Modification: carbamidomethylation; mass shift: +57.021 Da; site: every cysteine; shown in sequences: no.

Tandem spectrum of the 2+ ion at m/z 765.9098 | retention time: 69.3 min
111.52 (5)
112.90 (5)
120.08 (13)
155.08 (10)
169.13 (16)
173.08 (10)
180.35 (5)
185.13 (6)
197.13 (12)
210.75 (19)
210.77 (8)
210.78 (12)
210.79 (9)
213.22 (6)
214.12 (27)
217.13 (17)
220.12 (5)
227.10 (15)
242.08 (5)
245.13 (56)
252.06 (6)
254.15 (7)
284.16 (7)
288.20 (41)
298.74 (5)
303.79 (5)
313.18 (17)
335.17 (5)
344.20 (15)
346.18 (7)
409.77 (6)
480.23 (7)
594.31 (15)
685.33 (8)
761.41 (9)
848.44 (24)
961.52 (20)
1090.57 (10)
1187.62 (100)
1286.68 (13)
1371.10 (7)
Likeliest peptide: FPVPEISSLASDIR
Chance of being right: 0.99
Modified residues: none
Molecular formula: C69H111N17O22
Precursor mass error: -2.6 ppm
Share of listed intensity explained: 65%
Bonds covered: 7 of 13
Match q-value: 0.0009
Protein: Uncharacterized protein LOC116293739 (LOC116293739, A0A6P8HWM3)
Position in protein: 38-51
Neutral mass: 1529.805 Da
Order not shown by the fragments: F1-P2, S8-D12, I13-R14
Explained peaks: 288.20 [y2]; 761.41 [y7]; 848.44 [y8]; 961.52 [y9]; 1090.57 [y10]; 1187.62 [y11]; 594.31 [y11^2+]; 1286.68 [y12]; 245.13 [b2]; 344.20 [b3]; 217.13 [a2]; 169.13 [internal PV-CO]; 185.13 [internal LA]; 197.13 [internal PV]; 227.10 [internal PE]; 120.08 [immonium F]

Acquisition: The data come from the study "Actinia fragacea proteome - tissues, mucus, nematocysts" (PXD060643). Sampled organism(s): Actinia fragacea. Enzymatic digestion was performed using trypsin. Acquisition: HCD on Q Exactive HF.